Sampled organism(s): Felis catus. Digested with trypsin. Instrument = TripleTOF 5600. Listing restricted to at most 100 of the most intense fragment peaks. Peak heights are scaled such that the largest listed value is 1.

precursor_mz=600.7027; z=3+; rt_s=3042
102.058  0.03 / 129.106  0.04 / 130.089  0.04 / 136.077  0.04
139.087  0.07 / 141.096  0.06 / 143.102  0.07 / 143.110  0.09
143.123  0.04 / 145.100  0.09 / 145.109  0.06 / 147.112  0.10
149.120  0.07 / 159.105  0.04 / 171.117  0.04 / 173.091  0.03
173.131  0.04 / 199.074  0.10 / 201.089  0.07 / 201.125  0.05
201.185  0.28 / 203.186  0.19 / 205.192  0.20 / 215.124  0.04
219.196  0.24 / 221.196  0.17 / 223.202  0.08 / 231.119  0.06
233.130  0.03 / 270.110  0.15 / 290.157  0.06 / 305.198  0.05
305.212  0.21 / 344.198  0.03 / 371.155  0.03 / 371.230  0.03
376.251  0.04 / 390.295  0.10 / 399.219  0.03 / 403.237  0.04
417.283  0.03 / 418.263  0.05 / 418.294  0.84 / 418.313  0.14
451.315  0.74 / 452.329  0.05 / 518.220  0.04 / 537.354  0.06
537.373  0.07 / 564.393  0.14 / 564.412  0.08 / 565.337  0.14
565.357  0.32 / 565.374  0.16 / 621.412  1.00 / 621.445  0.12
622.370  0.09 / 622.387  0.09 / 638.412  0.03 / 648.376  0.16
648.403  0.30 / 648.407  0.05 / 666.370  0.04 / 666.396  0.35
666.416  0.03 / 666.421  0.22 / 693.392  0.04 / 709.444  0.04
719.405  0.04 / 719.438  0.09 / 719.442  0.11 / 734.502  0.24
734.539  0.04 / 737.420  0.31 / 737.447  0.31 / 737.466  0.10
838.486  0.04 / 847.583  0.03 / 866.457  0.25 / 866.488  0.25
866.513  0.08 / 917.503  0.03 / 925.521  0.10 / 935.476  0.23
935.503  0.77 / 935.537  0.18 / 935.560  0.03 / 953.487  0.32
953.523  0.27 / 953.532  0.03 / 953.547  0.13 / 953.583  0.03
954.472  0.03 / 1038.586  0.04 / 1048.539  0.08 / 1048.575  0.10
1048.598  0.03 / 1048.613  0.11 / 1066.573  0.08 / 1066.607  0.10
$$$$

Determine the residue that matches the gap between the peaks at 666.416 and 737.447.
The step is 71.031; alanine (A) has residue mass 71.037 and matches it.

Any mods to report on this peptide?
Yes, it bears an iTRAQ 8-plex tag on the N-terminus and an iTRAQ 8-plex tag on K11.

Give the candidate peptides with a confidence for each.
[iTRAQ8plex]-LFTAESLIGLK[iTRAQ8plex] - almost certain

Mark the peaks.
451.315 y1; 564.393 y2; 621.412 y3; 734.502 y4; 847.583 y5; 418.294 b1; 565.357 b2; 666.416 b3; 737.447 b4; 866.488 b5; 953.523 b6; 1066.607 b7; 648.403 b3-H2O; 719.438 b4-H2O; 935.503 b6-H2O; 1048.598 b7-H2O; 390.295 a1; 537.373 a2; 638.412 a3; 838.486 a5; 925.521 a6; 173.091 int. TA; 305.212 cleaved tag

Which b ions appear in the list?
b1, b2, b3, b4, b5, b6 and b7.

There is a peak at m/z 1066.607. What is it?
The peak at m/z 1066.607 is b7: the first 7 residues (LFTAESL), charge 1+.

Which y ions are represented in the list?
y1, y2, y3, y4 and y5.